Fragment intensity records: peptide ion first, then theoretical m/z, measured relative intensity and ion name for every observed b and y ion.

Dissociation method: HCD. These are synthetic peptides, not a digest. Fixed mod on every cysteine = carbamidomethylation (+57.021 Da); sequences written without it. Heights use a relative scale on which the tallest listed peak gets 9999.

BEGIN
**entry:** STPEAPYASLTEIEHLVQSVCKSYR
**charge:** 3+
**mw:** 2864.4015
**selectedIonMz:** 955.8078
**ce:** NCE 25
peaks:
189.087[857] (b2)
415.182[286] (b4)
486.219[1428] (b5)
1025.025[1143] (y17^2+)
1060.544[571] (y18^2+)
1142.076[571] (y19^2+)
1190.602[9999] (y20^2+)
1226.120[1715] (y21^2+)
1290.642[286] (y22^2+)
1339.168[1715] (y23^2+)
END

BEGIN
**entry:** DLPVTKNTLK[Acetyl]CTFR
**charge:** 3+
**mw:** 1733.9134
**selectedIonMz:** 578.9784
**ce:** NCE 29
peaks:
175.119[253] (y1)
229.118[886] (b2)
292.136[127] (y4^2+)
322.187[253] (y2)
377.189[633] (y5^2+)
423.235[380] (y3)
583.266[1645] (y4)
605.324[633] (y9^2+)
655.848[5568] (y10^2+)
705.382[2784] (y11^2+)
753.371[2025] (y5)
753.909[9999] (y12^2+)
866.455[380] (y6)
869.473[253] (b8)
967.503[380] (y7)
1081.546[1265] (y8)
1209.641[253] (y9)
1310.688[253] (y10)
END

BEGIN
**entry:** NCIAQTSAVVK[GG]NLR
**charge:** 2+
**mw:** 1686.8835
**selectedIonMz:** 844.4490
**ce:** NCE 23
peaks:
275.081[6498] (b2)
388.165[8398] (b3)
402.246[3899] (y3)
459.202[6298] (b4)
587.261[2300] (b5)
644.384[6000] (y4)
688.308[2500] (b6)
707.412[3200] (y12^2+)
743.452[6098] (y5)
787.428[4499] (y13^2+)
842.521[4399] (y6)
913.558[3899] (y7)
945.446[2900] (b9)
1000.590[6298] (y8)
1044.514[2199] (b10)
1101.637[8900] (y9)
1229.696[6098] (y10)
1286.652[2099] (b11)
1300.733[9999] (y11)
END

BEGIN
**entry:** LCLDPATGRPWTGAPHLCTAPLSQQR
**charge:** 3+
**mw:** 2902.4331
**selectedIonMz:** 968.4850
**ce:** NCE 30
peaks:
175.119[1111] (y1)
274.122[9999] (b2)
303.178[317] (y2)
387.206[1428] (b3)
502.233[3015] (b4)
518.268[793] (y4)
655.835[1111] (y11^2+)
670.323[159] (b6)
704.362[4284] (y12^2+)
728.405[7460] (y6)
739.880[159] (y13^2+)
748.869[317] (b14^2+)
768.391[317] (y14^2+)
797.396[159] (b15^2+)
799.442[3015] (y7)
865.925[2063] (b16^2+)
900.490[4126] (y8)
922.467[1269] (b17^2+)
960.481[1111] (y17^2+)
984.493[793] (b9)
1002.483[635] (b18^2+)
1053.006[317] (b19^2+)
1060.520[7616] (y9)
1067.042[793] (y19^2+)
1088.525[317] (b20^2+)
1117.566[635] (y20^2+)
1153.085[317] (y21^2+)
1173.604[3967] (y10)
1193.593[1587] (b22^2+)
1201.611[6030] (y22^2+)
1259.124[1269] (y23^2+)
1310.663[952] (y11)
1315.667[793] (y24^2+)
1407.716[952] (y12)
1425.694[159] (b13)
1496.731[2063] (b14)
END

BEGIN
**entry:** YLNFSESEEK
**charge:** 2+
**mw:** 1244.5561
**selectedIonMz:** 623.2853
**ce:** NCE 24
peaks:
147.113[200] (y1)
276.155[300] (y2)
277.155[3798] (b2)
391.198[1700] (b3)
405.198[100] (y3)
485.212[500] (y8^2+)
492.230[500] (y4)
538.266[400] (b4)
541.754[300] (y9^2+)
621.273[600] (y5)
708.305[2900] (y6)
855.373[2600] (y7)
969.416[9999] (y8)
970.415[2400] (b8)
1082.500[900] (y9)
END

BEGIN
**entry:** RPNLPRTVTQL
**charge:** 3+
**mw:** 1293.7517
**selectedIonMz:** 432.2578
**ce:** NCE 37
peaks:
132.102[9999] (y1)
254.161[1922] (b2)
367.725[5771] (b6^2+)
368.204[6923] (b3)
418.248[5771] (b7^2+)
467.783[5000] (b8^2+)
481.288[3076] (b4)
518.307[6152] (b9^2+)
582.336[3076] (b10^2+)
717.425[1538] (y6)
END

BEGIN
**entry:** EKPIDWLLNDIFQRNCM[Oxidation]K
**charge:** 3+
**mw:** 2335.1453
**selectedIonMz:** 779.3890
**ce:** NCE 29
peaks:
258.145[390] (b2)
294.148[130] (y2)
468.282[130] (b4)
556.771[649] (y8^2+)
568.222[130] (y4)
583.309[260] (b5)
671.306[390] (y10^2+)
724.323[260] (y5)
727.848[1169] (y11^2+)
784.390[1299] (y12^2+)
852.381[390] (y6)
877.429[1948] (y13^2+)
934.943[3635] (y14^2+)
991.485[1169] (y15^2+)
999.450[779] (y7)
1040.011[9999] (y16^2+)
1112.534[390] (y8)
1227.561[260] (y9)
1341.604[519] (y10)
1454.688[390] (y11)
END

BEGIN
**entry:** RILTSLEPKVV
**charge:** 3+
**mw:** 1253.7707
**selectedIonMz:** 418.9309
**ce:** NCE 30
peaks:
118.086[900] (y1)
173.128[1000] (y3^2+)
217.155[400] (y2)
221.655[1100] (y4^2+)
270.192[1400] (b2)
345.250[1500] (y3)
383.277[2500] (b3)
442.302[8300] (y4)
484.324[1600] (b4)
569.353[600] (b10^2+)
571.345[9999] (y5)
684.429[5297] (y6)
771.461[300] (y7)
813.483[1400] (b7)
END

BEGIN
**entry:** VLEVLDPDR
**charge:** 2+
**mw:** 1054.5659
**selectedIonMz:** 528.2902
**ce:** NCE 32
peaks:
175.119[1500] (y1)
213.160[4899] (b2)
308.158[100] (y5^2+)
342.202[2800] (b3)
387.199[9999] (y3)
441.271[500] (b4)
502.226[2199] (y4)
615.310[3999] (y5)
714.378[3999] (y6)
843.421[7900] (y7)
956.505[1000] (y8)
END

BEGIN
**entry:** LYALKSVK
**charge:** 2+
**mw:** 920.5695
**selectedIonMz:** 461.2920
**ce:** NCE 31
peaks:
147.113[900] (y1)
246.181[400] (y2)
277.155[2500] (b2)
323.218[800] (y6^2+)
333.213[1500] (y3)
348.192[1100] (b3)
404.750[1700] (y7^2+)
461.308[2400] (y4)
574.392[2199] (y5)
645.429[9999] (y6)
808.493[4599] (y7)
END

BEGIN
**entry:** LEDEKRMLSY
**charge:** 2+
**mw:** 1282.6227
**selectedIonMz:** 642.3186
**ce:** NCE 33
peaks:
182.081[3798] (y1)
243.134[4299] (b2)
269.113[4099] (y2)
358.161[2500] (b3)
399.221[800] (y6^2+)
451.724[1000] (b7^2+)
463.742[2500] (y7^2+)
487.203[300] (b4)
508.266[1800] (b8^2+)
513.238[500] (y4)
521.255[5800] (y8^2+)
551.782[1600] (b9^2+)
585.777[6000] (y9^2+)
669.339[3300] (y5)
771.400[800] (b6)
797.434[4499] (y6)
902.440[2199] (b7)
926.476[3401] (y7)
1015.524[1500] (b8)
1041.503[9999] (y8)
1102.556[500] (b9)
1170.546[2500] (y9)
END

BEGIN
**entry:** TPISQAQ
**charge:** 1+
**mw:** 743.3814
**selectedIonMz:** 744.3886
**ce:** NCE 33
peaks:
147.076[4499] (y1)
199.108[7499] (b2)
218.114[9999] (y2)
312.192[8500] (b3)
346.172[2400] (y3)
399.224[6498] (b4)
433.204[6801] (y4)
527.282[8900] (b5)
598.320[8500] (b6)
643.341[3999] (y6)
END